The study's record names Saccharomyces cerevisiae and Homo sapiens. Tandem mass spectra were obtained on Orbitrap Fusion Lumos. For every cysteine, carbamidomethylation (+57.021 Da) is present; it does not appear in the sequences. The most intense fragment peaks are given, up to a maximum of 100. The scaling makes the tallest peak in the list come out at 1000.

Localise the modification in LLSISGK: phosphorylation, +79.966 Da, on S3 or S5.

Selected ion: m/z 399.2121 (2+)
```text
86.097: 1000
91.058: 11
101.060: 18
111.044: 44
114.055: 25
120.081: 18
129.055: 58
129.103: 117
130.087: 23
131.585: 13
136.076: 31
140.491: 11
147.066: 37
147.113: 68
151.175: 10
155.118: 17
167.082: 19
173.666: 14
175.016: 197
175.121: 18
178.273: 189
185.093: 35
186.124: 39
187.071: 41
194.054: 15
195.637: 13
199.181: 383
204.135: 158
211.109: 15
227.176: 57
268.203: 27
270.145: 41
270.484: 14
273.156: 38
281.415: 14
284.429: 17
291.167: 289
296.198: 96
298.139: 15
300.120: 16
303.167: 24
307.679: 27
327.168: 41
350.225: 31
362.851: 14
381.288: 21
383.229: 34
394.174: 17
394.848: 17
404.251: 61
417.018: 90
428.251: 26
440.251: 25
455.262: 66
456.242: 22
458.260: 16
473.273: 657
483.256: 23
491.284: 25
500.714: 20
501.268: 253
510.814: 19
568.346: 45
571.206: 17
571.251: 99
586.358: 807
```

Site: S3. Peptide: LLS[Phospho]ISGK. There is a fit between y(3) at 291.167, b(3) at 394.174 and y(4) at 404.251 and S3, and none between y(3) at 291.167, b(3) at 394.174 and y(4) at 404.251 and S5.

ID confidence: very high
Fragment assignments: 86.097: L/I immonium | 586.358: y(6)-H3PO4 | 473.273: y(5)-H3PO4 | 199.181: a(2) | 291.167: y(3) | 204.135: y(2) | 129.103: y(1)-H2O | 571.251: y(5) | 296.198: b(3)-H3PO4 | 147.113: y(1) | 404.251: y(4) | 227.176: b(2) | 186.124: y(2)-H2O | 273.156: y(3)-H2O | 350.225: parent-H3PO4++ | 130.087: y(1)-NH3 | 394.174: b(3)